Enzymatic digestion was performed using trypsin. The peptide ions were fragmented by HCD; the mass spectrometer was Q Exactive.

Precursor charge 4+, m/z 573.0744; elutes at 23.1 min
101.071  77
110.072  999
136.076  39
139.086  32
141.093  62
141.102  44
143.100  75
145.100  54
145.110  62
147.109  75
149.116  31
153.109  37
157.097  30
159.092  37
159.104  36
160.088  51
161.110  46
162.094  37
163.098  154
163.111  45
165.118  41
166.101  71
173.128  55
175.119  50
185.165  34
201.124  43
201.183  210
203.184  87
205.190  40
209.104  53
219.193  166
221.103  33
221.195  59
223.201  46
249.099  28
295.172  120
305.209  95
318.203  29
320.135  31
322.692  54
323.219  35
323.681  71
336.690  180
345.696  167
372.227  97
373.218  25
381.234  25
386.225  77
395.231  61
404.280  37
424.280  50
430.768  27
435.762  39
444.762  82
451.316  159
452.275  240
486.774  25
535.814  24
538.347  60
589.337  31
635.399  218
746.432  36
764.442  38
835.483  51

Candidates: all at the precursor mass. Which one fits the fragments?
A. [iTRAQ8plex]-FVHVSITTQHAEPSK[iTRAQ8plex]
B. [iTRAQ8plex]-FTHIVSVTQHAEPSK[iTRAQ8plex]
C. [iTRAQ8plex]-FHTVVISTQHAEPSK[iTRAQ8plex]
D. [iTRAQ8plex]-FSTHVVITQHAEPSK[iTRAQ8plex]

Choice C, [iTRAQ8plex]-FHTVVISTQHAEPSK[iTRAQ8plex]. How many b and y ions does each candidate match? 8 for A, 9 for B, 13 for C and 8 for D.

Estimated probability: 99%
What each peak is: [(451.316, "y1"), (538.347, "y2"), (635.399, "y3"), (318.203, "y3++"), (764.442, "y4"), (835.483, "y5"), (486.774, "y6++"), (452.275, "b1"), (589.337, "b2"), (295.172, "b2++"), (345.696, "b3++"), (395.231, "b4++"), (444.762, "b5++"), (746.432, "y4-H2O"), (336.690, "b3-H2O++"), (386.225, "b4-H2O++"), (435.762, "b5-H2O++"), (535.814, "b7-H2O++"), (424.280, "a1"), (173.128, "int TV-CO"), (201.124, "int TV"), (209.104, "int HA"), (101.071, "imm Q"), (110.072, "imm H"), (305.209, "intact tag")]